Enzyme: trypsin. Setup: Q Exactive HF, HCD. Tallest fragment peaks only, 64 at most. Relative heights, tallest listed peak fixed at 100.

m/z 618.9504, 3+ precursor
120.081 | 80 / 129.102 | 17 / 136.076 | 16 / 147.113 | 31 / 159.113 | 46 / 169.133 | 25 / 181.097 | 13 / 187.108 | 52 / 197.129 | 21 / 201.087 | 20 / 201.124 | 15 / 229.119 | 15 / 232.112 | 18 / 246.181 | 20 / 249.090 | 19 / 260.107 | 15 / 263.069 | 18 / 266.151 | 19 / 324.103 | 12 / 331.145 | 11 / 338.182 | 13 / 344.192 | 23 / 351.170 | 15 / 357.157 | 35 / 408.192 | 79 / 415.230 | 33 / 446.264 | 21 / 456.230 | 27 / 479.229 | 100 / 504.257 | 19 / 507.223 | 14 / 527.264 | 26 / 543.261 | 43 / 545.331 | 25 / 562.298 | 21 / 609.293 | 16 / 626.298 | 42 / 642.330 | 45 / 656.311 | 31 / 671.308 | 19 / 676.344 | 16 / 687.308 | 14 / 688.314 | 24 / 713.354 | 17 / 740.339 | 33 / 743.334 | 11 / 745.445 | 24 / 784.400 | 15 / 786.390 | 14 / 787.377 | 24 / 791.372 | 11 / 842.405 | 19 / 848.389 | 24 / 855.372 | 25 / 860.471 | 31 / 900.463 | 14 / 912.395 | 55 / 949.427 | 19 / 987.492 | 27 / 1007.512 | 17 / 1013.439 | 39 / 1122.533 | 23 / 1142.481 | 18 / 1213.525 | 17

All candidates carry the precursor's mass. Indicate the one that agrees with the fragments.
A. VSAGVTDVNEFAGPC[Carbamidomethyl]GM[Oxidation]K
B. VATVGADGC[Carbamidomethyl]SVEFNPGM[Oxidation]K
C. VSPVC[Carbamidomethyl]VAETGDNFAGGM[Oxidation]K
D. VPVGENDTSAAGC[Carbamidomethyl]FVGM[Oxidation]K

C; VSPVC[Carbamidomethyl]VAETGDNFAGGM[Oxidation]K.

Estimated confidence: very strong
Peak labels:
479.23: y5
120.08: immonium F
408.19: y4
912.40: y9
187.11: b2
159.11: a2
642.33: b6
543.26: b5
626.30: y6
1013.44: y10
357.16: int. PVC[Carbamidomethyl]
415.23: y5-CH4SO
740.34: y7
147.11: y1
656.31: int. PVC[Carbamidomethyl]VAE
456.23: int. PVC[Carbamidomethyl]V
527.26: int. PVC[Carbamidomethyl]VA
855.37: y8
169.13: int. PV-CO
848.39: y9-CH4SO
344.19: y4-CH4SO
197.13: int. PV
562.30: y6-CH4SO
201.09: int. AE
842.41: b8
266.15: b3-H2O
1142.48: y11
232.11: int. VC[Carbamidomethyl]-CO
129.10: y1-H2O
1213.53: y12
676.34: y7-CH4SO
351.17: y3
260.11: int. VC[Carbamidomethyl]
507.22: y10^2+
331.15: int. C[Carbamidomethyl]VA
791.37: y8-CH4SO